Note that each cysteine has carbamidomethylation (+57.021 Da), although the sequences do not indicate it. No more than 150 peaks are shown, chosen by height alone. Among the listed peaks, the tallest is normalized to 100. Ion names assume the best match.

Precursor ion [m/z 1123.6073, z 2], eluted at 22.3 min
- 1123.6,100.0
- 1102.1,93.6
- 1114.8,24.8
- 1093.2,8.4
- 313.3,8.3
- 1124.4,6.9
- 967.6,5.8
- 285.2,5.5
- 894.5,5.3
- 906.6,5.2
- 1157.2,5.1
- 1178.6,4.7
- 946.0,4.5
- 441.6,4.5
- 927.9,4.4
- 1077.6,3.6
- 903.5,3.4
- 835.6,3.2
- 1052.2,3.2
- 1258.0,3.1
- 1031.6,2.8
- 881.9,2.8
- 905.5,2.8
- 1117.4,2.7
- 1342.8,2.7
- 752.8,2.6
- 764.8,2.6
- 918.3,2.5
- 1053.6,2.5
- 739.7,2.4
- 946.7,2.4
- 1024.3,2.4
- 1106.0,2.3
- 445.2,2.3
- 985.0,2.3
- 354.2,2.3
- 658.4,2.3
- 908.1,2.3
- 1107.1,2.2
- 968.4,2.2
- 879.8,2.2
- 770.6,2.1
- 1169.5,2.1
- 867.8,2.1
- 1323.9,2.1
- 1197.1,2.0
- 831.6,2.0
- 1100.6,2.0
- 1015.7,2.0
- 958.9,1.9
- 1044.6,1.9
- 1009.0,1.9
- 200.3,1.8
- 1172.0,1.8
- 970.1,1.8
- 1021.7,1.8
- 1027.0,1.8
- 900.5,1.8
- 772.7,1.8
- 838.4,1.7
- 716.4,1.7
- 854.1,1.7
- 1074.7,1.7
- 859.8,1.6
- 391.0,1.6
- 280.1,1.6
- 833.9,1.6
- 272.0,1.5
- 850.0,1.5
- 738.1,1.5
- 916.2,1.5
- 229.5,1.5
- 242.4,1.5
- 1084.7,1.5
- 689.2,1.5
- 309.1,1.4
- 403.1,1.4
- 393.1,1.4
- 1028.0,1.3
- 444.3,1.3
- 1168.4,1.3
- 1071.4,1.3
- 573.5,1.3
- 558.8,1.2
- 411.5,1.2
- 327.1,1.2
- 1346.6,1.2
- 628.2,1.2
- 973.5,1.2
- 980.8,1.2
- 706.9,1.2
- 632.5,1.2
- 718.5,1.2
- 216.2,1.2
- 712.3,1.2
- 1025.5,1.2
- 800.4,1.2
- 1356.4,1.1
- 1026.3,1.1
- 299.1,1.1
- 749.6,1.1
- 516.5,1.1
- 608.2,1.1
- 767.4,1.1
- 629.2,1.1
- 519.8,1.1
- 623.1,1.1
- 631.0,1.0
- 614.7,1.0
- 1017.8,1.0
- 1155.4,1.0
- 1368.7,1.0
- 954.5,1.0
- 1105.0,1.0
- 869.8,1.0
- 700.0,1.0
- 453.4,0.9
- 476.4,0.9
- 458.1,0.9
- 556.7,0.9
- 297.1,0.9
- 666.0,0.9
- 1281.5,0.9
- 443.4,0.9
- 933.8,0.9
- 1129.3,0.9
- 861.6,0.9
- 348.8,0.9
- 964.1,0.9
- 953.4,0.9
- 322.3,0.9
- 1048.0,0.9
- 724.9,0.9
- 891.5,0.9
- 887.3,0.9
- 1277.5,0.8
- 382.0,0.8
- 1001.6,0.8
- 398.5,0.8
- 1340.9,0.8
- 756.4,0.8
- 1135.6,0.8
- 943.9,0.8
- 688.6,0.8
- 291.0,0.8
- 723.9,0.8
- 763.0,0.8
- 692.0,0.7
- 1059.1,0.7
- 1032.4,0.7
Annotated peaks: 835.6: y7, 906.6: y8, 1077.6: y9, 1178.6: y10, 967.6: y17 2+, 1024.3: y18 2+, 313.3: b4, 1323.9: b13-NH3, 1114.8: prec-H2O 2+
Sequences that fit:
- AAGLKPTQAMVTK[+43.0058]AAGQEFKR (fairly high, 85%)
PTMs: carbamylation on K13; Formula: C97H164N30O29S; Explained intensity: 12%; Backbone bonds with an ion: 6 of 20; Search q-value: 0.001; Observed mass: 2245.200 Da; Order not shown by the fragments: A1-G3, K5-V11, A15-R21

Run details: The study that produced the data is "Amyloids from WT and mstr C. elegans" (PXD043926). Sample organism: Caenorhabditis elegans. Recorded for this sample: strain: N2; genotype: wild type; material: whole worms; time: young adult; extract: amyloid enrichment (water-recovered, NaCl-precipitated insoluble fraction). Proteolysis was carried out with trypsin. How were the spectra acquired? On Orbitrap Fusion Lumos, using HCD. Fragments were measured at unit resolution, so match them within 0.5 m/z.